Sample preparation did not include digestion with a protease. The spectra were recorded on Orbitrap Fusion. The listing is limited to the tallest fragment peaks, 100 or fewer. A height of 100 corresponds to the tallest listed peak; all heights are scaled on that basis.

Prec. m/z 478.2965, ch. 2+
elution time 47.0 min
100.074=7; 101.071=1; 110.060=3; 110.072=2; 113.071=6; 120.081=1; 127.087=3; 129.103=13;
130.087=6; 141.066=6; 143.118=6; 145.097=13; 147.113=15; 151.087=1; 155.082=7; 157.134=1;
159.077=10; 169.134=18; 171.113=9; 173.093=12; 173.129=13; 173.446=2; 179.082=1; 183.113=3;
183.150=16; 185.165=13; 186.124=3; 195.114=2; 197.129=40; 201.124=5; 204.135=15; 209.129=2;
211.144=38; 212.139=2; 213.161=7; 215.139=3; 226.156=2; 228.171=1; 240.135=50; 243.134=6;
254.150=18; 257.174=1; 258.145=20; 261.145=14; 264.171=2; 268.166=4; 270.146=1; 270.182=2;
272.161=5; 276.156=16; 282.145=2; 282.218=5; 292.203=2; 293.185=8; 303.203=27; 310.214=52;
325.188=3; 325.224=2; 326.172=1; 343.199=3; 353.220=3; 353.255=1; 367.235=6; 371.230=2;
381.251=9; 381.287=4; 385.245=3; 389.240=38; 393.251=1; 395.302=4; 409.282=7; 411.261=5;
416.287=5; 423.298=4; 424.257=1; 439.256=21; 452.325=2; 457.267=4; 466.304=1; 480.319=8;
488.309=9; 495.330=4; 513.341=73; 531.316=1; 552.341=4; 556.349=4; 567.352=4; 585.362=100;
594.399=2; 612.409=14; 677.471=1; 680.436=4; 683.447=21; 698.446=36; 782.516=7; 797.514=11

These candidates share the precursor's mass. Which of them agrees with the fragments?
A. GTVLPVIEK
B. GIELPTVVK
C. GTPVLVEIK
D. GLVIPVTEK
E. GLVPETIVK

Candidate A: GTVLPVIEK.

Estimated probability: 99%
Assigned peaks:
| m/z | ion |
|---|---|
| 129.103 | y1-H2O |
| 130.087 | y1-NH3 |
| 141.066 | b2-H2O |
| 147.113 | y1 |
| 159.077 | b2 |
| 240.135 | b3-H2O |
| 258.145 | b3 |
| 276.156 | y2 |
| 293.185 | y5^2 |
| 310.214 | int. VLP |
| 353.220 | b4-H2O |
| 371.230 | b4 |
| 389.240 | y3 |
| 409.282 | int. VLPV |
| 411.261 | int. TVLP |
| 423.298 | int. LPVI |
| 439.256 | int. PVIE |
| 488.309 | y4 |
| 567.352 | b6 |
| 585.362 | y5 |
| 680.436 | b7 |
| 698.446 | y6 |
| 797.514 | y7 |
Likely co-fragmented peptide: ATVAVPLVGK (2+, m/z 477.80): b2 173.093, y2 204.135, b3 272.161, y3 303.203, b4 343.199, y4 416.287, y5 513.341, y6 612.409, y7 683.447, y8 782.516